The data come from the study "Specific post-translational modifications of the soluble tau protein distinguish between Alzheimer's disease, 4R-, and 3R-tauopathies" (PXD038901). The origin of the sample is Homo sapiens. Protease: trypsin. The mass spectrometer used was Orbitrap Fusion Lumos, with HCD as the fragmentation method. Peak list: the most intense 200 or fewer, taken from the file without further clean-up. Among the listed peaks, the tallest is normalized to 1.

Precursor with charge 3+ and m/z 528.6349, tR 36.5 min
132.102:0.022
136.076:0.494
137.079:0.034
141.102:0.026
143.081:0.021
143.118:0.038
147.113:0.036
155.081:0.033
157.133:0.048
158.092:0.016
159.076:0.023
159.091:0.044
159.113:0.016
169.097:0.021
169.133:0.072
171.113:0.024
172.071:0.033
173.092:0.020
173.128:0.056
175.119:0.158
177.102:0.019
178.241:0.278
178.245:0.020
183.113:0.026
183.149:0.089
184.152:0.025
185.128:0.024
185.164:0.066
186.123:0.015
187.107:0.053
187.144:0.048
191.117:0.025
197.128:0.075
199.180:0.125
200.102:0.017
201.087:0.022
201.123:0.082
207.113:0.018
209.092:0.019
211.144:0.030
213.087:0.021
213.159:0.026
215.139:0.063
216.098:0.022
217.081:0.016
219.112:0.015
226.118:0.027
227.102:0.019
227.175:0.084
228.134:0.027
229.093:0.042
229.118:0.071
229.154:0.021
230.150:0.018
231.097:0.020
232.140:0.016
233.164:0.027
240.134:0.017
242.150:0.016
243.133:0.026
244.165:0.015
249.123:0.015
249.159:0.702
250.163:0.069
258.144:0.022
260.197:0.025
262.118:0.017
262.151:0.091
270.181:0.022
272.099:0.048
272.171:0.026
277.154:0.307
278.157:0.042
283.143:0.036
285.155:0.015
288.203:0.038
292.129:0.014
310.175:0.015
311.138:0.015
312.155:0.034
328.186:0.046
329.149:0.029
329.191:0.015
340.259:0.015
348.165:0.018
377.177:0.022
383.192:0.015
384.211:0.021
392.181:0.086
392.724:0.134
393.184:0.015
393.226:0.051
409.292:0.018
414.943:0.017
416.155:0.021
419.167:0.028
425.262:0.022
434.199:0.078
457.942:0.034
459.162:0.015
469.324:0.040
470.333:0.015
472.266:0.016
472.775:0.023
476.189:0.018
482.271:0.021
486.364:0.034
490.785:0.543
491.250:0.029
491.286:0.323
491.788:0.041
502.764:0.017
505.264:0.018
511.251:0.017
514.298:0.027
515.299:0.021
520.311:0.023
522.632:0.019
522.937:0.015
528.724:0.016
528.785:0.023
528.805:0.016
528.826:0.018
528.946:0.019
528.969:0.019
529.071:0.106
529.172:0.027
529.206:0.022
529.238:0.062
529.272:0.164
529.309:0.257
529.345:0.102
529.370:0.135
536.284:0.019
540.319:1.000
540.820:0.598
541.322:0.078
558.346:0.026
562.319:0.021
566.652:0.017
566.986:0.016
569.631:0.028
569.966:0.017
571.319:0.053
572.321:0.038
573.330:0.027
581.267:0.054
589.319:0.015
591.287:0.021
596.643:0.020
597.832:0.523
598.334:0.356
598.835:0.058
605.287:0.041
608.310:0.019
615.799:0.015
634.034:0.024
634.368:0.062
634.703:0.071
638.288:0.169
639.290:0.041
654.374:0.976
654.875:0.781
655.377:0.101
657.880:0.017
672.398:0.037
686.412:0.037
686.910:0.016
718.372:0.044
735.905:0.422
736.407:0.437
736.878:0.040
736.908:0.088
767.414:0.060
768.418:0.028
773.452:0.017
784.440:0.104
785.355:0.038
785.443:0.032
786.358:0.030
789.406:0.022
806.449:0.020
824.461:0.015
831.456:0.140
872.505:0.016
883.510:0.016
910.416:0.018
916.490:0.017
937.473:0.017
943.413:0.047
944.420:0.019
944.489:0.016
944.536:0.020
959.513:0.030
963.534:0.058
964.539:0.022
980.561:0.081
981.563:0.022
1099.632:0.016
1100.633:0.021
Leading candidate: IYIDVPVPEVQRR
Assignment confidence: 0.99
Other candidates: none found
Monoisotopic mass: 1582.8831 Da | Mass error: -0.2 ppm | Matched intensity: 64% | From protein: NADH dehydrogenase [ubiquinone] 1 alpha subcomplex subunit 10, mitochondrial (NDUFA10, O95299) | Precursor neutral mass: 1582.883 Da | Specificity: one end was not made by the enzyme
Fragment assignments: [(136.076, "Y immonium"), (137.079, "Y immonium M+1"), (158.092, "y1-NH3"), (169.133, "int(VP-CO)"), (175.119, "y1"), (197.128, "int(VP)"), (201.123, "int(ID-CO)"), (209.092, "int(PE-H2O)"), (227.102, "int(PE)"), (228.134, "int(VQ)"), (229.118, "int(ID)"), (249.159, "a2"), (250.163, "a2 M+1"), (277.154, "b2"), (278.157, "b2 M+1"), (312.155, "int(DVP)"), (328.186, "int(IDV)"), (329.191, "int(IDV) M+1"), (384.211, "y6-NH3++"), (392.181, "int(YID)"), (392.724, "y6++"), (393.184, "int(YID) M+1"), (393.226, "y6++ M+1"), (482.271, "y8-NH3++"), (490.785, "y8++"), (491.250, "int(YIDV)"), (491.286, "y8++ M+1"), (491.788, "y8++ M+2"), (505.264, "b4"), (522.632, "parent-H2O+++"), (540.319, "y9++"), (540.820, "y9++ M+1"), (541.322, "y9++ M+2"), (558.346, "y4"), (589.319, "y10-NH3++"), (597.832, "y10++"), (598.334, "y10++ M+1"), (598.835, "y10++ M+2"), (654.374, "y11++"), (654.875, "y11++ M+1"), (655.377, "y11++ M+2"), (735.905, "y12++"), (736.407, "y12++ M+1"), (736.908, "y12++ M+2"), (767.414, "y6-NH3"), (768.418, "y6-NH3 M+1"), (784.440, "y6"), (785.443, "y6 M+1"), (883.510, "y7"), (963.534, "y8-NH3"), (964.539, "y8-NH3 M+1"), (980.561, "y8"), (981.563, "y8 M+1")]